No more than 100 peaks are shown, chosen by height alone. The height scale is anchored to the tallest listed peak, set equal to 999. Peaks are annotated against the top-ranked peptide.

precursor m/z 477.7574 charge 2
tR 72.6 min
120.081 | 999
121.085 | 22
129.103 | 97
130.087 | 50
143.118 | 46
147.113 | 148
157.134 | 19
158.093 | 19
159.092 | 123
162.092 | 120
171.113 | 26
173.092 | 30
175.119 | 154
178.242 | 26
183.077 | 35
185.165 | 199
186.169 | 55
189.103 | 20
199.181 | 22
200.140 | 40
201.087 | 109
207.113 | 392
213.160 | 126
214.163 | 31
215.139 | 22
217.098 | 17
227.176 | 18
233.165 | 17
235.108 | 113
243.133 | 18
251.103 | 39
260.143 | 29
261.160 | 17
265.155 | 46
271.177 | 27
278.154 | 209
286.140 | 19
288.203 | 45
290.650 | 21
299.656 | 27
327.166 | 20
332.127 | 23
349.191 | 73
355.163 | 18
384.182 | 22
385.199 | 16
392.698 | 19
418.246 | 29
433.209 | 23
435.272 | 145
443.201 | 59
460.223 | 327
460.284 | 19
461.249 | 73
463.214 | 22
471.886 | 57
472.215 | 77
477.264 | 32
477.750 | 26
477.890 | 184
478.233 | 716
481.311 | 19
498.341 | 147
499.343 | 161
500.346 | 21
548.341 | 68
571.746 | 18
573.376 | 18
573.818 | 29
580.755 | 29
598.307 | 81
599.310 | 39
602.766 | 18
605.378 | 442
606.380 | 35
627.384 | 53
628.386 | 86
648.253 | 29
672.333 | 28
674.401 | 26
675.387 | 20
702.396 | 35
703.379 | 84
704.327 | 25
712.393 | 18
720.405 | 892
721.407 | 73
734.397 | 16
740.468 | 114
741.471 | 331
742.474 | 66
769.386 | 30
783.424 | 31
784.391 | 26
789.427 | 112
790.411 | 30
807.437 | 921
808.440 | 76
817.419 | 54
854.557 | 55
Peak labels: immonium F at 120.08; immonium F+i at 121.09; internal GL-CO at 143.12; y1-NH3 at 158.09; internal GL at 171.11; y1 at 175.12; a2 at 207.11; b2-H2O at 217.10; internal LF-CO at 233.17; b2 at 235.11; internal LF at 261.16; y2-NH3 at 271.18; internal DGL at 286.14; y2 at 288.20; b3-H2O at 332.13; y3-NH3 at 418.25; internal DGLF at 433.21; y3 at 435.27; y5 at 605.38; y5+i at 606.38; y6-H2O at 702.40; y6-NH3 at 703.38; y6 at 720.41; y6+i at 721.41; y7-H2O at 789.43; y7-NH3 at 790.41; y7 at 807.44; y7+i at 808.44
Top hit: FSDGLFLR
Probability correct: 99%
Other contenders: none
Elemental formula: C45H67N11O12; Precursor error: +3.3 ppm; Cleavages seen: 6 of 7; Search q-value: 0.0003; Order not fixed by the main ion series: G4-L5

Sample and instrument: Sample source (organism): Moorella thermoacetica ATCC 39073. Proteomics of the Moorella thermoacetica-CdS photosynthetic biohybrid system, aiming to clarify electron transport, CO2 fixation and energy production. The sample: strain: ATCC 39073. Digestion enzyme: trypsin. Spectra were acquired by HCD fragmentation; the instrument was Orbitrap Fusion Lumos.